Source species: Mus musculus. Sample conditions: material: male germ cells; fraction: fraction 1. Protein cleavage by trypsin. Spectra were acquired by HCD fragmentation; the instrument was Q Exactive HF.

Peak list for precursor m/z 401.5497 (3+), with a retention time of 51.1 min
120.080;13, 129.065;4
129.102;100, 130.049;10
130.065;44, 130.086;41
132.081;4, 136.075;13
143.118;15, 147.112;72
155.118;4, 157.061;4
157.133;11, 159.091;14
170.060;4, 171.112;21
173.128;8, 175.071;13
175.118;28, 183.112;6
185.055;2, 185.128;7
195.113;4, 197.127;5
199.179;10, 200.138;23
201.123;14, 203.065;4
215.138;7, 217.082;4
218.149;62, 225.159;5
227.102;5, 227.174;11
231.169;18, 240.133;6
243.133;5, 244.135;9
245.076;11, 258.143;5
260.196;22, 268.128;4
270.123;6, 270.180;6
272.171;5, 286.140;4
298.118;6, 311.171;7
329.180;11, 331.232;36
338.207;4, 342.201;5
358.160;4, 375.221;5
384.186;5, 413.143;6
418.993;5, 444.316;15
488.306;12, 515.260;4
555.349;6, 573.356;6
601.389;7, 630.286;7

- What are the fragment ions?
  129.102,y1-18
130.086,y1-17
147.112,y1
159.091,imm(W)
183.112,b2-17
200.138,b2
201.123,y2-17
218.149,y2
311.171,b3-18
329.180,b3
331.232,y3
358.160,internal-DEL
444.316,y4
515.260,b4
555.349,y5-18
573.356,y5
630.286,b5

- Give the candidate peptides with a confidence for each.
  AKEWDELLAK, probability 0.99

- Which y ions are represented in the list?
  y1, y2, y3, y4 and y5.

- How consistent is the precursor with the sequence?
  m/z (calc) = 401.5520; error = -5.8 ppm.